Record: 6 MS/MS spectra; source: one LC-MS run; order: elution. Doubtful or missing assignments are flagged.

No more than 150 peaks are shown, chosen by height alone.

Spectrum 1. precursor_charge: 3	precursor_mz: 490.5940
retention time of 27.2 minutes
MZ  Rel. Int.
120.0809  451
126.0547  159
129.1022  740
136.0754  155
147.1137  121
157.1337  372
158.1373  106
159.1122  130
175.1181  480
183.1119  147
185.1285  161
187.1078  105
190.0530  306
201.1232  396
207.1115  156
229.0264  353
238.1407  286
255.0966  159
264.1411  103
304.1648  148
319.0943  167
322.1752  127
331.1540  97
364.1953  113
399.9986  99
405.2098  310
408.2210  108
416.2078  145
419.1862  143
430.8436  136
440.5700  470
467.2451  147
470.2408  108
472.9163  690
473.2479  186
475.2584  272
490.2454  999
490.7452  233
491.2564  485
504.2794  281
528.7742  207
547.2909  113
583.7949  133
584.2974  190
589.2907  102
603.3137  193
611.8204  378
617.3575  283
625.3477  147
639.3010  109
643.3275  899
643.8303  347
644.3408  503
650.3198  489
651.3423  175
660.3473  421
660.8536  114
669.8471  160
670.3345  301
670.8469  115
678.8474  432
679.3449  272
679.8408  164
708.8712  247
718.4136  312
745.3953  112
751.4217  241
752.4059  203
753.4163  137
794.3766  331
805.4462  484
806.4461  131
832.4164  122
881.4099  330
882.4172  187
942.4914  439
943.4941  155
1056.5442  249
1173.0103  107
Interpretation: LATQNHSTLVTER, 99%
Formula: C61H104N20O22 | Calculated mass: 1468.7634 Da | Source protein: ARF GTPase-activating protein GIT1 (GIT1, Q9Y2X7) | Protein's organism: Homo sapiens | Neutral mass: 1468.760 Da
Peaks accounted for:
175.1181,y1
304.1648,y2
405.2098,y3
504.2794,y4
617.3575,y5
718.4136,y6
805.4462,y7
942.4914,y8
1056.5442,y9
528.7742,y9²⁺
643.3275,y11²⁺
678.8474,y12²⁺
185.1285,b2
583.7949,y10-H2O²⁺
584.2974,y10-NH3²⁺
669.8471,y12-H2O²⁺
670.3345,y12-NH3²⁺
157.1337,a2
158.1373,a2 isotope
643.8303,y11²⁺ isotope
679.3449,y12²⁺ isotope
679.8408,y12²⁺ 2nd isotope
806.4461,y7 isotope
943.4941,y8 isotope

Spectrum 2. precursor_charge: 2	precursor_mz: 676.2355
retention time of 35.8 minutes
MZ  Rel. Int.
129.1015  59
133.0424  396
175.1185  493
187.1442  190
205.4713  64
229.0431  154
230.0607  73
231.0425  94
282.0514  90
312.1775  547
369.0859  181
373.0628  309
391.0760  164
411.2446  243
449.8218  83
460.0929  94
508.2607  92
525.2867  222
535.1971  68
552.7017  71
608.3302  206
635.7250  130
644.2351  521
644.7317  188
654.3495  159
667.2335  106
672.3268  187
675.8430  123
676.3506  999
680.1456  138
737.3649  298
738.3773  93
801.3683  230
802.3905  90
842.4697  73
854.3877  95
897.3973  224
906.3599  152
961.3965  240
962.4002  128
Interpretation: C[Pyro-carbamidomethyl]SC[Carbamidomethyl]C[Carbamidomethyl]EM[Oxidation]NVHR, 75%
Neutral mass: 1350.456 Da
Peaks accounted for:
175.1185,y1
312.1775,y2
411.2446,y3
525.2867,y4
672.3268,y5
801.3683,y6
961.3965,y7
231.0425,b2
391.0760,b3
680.1456,b5
508.2607,y4-NH3
737.3649,y6-CH4SO
897.3973,y7-CH4SO
552.7017,y8-NH3²⁺
373.0628,b3-H2O
644.2351,precursor-CH4SO²⁺
667.2335,precursor-H2O²⁺
133.0424,imm C(cam)
644.7317,precursor-CH4SO²⁺ isotope
962.4002,y7 isotope

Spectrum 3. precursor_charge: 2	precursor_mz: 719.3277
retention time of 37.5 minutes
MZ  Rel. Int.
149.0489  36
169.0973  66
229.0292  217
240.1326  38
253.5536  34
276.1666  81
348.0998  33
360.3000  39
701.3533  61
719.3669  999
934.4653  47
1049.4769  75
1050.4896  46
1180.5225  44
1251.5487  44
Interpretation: VSAMDN[Deamidated]TQENSLK, 40%; VSAMDNTQEN[Deamidated]SLK, 35%; VSAMDNTQ[Deamidated]ENSLK, 5%
Same sequence; the site is what is uncertain.
Source protein: Isoform 2 of Band 4.1-like protein 1 (EPB41L1, Q9H4G0-2) | Protein's organism: Homo sapiens | Neutral mass: 1436.641 Da
Peaks accounted for (top candidate):
934.4653,y8
1049.4769,y9
1180.5225,y10
1251.5487,y11
701.3533,y6-NH3
169.0973,b2-H2O
240.1326,b3-H2O
1050.4896,y9 isotope

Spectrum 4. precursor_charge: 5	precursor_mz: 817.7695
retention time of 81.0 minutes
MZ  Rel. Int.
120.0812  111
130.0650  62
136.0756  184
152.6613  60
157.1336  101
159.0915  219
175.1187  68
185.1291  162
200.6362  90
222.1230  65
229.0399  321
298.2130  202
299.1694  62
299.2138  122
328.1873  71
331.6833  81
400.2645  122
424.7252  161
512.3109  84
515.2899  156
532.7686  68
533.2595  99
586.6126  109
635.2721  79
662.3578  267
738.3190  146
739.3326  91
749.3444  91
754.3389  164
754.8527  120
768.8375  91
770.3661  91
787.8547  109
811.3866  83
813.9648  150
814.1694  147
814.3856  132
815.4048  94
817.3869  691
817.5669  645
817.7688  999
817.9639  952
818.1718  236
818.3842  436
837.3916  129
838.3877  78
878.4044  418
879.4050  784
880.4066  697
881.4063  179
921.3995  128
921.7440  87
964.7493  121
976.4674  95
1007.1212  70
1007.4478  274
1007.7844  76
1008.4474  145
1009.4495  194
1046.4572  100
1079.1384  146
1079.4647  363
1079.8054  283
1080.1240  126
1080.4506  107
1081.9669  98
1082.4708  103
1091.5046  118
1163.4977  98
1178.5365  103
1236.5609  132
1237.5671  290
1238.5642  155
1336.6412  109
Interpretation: REEGYILDDSHC[Carbamidomethyl]VVSDSEAYHLGQEETDWFDKPR picked at isotope +2, 99%
Formula: C176H256N48O63S | Calculated mass: 4081.8025 Da | Source protein: Protein bassoon (BSN, Q9UPA5) | Protein's organism: Homo sapiens | Neutral mass: 4083.811 Da (M+2 peak)
Peaks accounted for:
175.1187,y1
400.2645,y3
200.6362,y3²⁺
515.2899,y4
662.3578,y5
331.6833,y5²⁺
424.7252,y6²⁺
532.7686,y8²⁺
754.3389,y12²⁺
879.4050,y14²⁺
586.6126,y14³⁺
635.2721,b5
976.4674,b8
1091.5046,b9
1178.5365,b10
738.3190,b12²⁺
787.8547,b13²⁺
837.3916,b14²⁺
1046.4572,b18²⁺
1081.9669,b19²⁺
1163.4977,b20²⁺
878.4044,b23³⁺
1007.1212,b26³⁺
1079.1384,b28³⁺
813.9648,precursor-NH3⁵⁺
299.1694,internal-LGQ
120.0812,imm F
136.0756,imm Y
159.0915,imm W
814.1694,precursor-NH3⁵⁺ isotope
1007.4478,b26³⁺ isotope
1007.7844,b26³⁺ 2nd isotope
1079.4647,b28³⁺ isotope
1079.8054,b28³⁺ 2nd isotope
1082.4708,b19²⁺ isotope

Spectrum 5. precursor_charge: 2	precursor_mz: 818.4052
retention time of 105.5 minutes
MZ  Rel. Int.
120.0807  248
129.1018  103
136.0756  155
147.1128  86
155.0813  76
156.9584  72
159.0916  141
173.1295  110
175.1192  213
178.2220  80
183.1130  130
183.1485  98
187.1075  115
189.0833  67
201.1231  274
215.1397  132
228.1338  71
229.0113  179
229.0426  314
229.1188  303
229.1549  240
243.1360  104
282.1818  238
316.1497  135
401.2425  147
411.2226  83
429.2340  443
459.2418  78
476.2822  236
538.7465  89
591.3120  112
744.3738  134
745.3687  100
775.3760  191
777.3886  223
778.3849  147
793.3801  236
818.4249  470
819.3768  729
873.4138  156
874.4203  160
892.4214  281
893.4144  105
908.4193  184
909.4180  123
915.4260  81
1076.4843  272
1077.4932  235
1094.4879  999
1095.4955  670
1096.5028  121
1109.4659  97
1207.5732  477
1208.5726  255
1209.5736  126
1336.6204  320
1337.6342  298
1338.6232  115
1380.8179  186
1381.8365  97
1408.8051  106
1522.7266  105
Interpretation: LSVEIW[Oxidation]DWDLTSR, 50%; LSVEIWDW[Oxidation]DLTSR, 25%
Same sequence; the site is what is uncertain.
Neutral mass: 1634.796 Da
Peaks accounted for (top candidate):
175.1192,y1
476.2822,y4
591.3120,y5
777.3886,y6
892.4214,y7
1094.4879,y8
1207.5732,y9
1336.6204,y10
1522.7266,y12
201.1231,b2
429.2340,b4
1076.4843,y8-H2O
538.7465,y8-H2O²⁺
183.1130,b2-H2O
282.1818,b3-H2O
411.2226,b4-H2O
173.1295,a2
401.2425,a4
187.1075,internal-SV
215.1397,internal-LT
229.1188,internal-VE
243.1360,internal-EI
316.1497,internal-SVE
159.0916,imm W
778.3849,y6 isotope
1077.4932,y8-H2O isotope
1095.4955,y8 isotope
1096.5028,y8 2nd isotope
1208.5726,y9 isotope
1209.5736,y9 2nd isotope
1337.6342,y10 isotope

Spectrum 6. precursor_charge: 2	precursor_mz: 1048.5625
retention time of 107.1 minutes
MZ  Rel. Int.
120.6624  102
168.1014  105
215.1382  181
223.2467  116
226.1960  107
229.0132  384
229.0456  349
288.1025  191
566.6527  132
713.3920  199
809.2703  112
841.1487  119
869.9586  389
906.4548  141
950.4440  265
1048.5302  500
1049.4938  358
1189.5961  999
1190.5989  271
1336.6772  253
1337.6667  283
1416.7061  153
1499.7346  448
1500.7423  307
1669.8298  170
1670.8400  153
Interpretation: TLLVGIYFPSVTGIMAGSNR, 90%
Formula: C95H154N24O27S | Calculated mass: 2095.1136 Da | Neutral mass: 2095.110 Da
Peaks accounted for:
906.4548,y9
1189.5961,y12
1336.6772,y13
1499.7346,y14
1669.8298,y16
215.1382,b2
1190.5989,y12 isotope
1500.7423,y14 isotope
1670.8400,y16 isotope

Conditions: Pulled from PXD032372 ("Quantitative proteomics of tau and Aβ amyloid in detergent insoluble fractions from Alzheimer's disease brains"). This one is from Homo sapiens. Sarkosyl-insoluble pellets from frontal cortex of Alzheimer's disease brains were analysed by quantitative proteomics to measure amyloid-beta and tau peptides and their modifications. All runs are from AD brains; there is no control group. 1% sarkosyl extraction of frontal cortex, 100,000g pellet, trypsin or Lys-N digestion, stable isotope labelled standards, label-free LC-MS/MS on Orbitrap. Recorded for this sample: material: frontal cortex; clinical group: Alzheimer's disease. The proteins were cleaved with trypsin. Precursors were fragmented using HCD; instrument: Orbitrap Eclipse.